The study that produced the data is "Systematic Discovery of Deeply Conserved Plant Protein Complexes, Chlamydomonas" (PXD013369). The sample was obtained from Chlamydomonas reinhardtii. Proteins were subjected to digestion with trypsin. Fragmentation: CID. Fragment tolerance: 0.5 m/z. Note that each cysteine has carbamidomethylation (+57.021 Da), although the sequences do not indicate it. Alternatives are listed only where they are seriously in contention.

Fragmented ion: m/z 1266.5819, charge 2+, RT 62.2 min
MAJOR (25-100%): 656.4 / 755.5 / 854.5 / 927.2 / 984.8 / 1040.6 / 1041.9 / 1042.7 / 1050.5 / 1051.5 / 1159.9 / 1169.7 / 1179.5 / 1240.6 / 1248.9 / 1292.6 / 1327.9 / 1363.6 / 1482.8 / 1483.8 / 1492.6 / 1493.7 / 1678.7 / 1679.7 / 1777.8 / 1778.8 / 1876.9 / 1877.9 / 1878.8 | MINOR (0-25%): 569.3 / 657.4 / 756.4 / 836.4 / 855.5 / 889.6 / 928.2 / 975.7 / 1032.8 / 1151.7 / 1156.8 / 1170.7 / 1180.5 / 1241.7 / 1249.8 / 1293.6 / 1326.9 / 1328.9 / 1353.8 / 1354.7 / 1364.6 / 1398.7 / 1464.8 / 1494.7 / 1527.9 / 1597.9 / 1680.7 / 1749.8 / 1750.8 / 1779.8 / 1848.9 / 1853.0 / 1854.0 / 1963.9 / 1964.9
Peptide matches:
1. YGNDDDRVDEIAEWVVSTFSSK	99%
Chemical formula: C110H162N28O41
Theoretical neutral mass: 2531.1452 Da
Bonds covered: 14 of 21
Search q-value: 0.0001
Observed mass: 2531.149 Da
Order taken from the database: Y1-G2, N3-D5, T18-K22
Fragment annotation: 1050.5 b9, 1876.9 b16, 1877.9 b16 M+1, 1777.8 b15, 1492.6 b13, 1482.8 y13, 984.8 y17(2+), 1778.8 b15 M+1, 1678.7 b14, 1493.7 b13 M+1, 656.4 y6, 1679.7 b14 M+1, 1040.6 y9, 755.5 y7, 1483.8 y13 M+1, 1240.6 y11, 927.2 y16(2+), 1051.5 b9 M+1, 854.5 y8, 1179.5 b10, 1363.6 b12, 1292.6 b11, 1169.7 y10, 1353.8 y12, 1241.7 y11 M+1, 1180.5 b10 M+1, 1293.6 b11 M+1, 1364.6 b12 M+1, 1354.7 y12 M+1, 569.3 y5, 1854.0 y16 M+1, 1464.8 y13-H2O, 1749.8 a15, 657.4 y6 M+1, 1853.0 y16, 855.5 y8 M+1, 1964.9 b17 M+1, 1963.9 b17, 889.6 b15(2+), 1597.9 y14, 1170.7 y10 M+1, 836.4 b7, 975.7 y17-H2O(2+), 1156.8 y20(2+), 756.4 y7 M+1, 1848.9 a16